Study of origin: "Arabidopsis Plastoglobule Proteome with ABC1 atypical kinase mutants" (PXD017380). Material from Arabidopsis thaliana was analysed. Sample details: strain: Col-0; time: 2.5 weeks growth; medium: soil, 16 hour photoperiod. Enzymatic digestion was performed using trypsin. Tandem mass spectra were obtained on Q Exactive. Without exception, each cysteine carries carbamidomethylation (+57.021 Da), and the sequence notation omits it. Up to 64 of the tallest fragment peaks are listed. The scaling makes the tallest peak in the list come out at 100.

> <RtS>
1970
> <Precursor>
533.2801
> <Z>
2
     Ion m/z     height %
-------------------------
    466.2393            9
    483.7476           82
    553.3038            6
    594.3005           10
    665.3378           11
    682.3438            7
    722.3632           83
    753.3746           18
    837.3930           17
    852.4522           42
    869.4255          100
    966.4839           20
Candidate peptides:
1. VPFGAQFGSR 0.99
Intensity explained: 78%
Bond coverage: 6 of 9
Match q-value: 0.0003
Precursor neutral mass: 1064.546 Da
Order not fixed by the main ion series: F7-R10
Ion assignments:
| m/z | ion |
|---|---|
| 466.2393 | y4+ |
| 483.7476 | y9++ |
| 594.3005 | y5+ |
| 665.3378 | y6+ |
| 722.3632 | y7+ |
| 869.4255 | y8+ |
| 966.4839 | y9+ |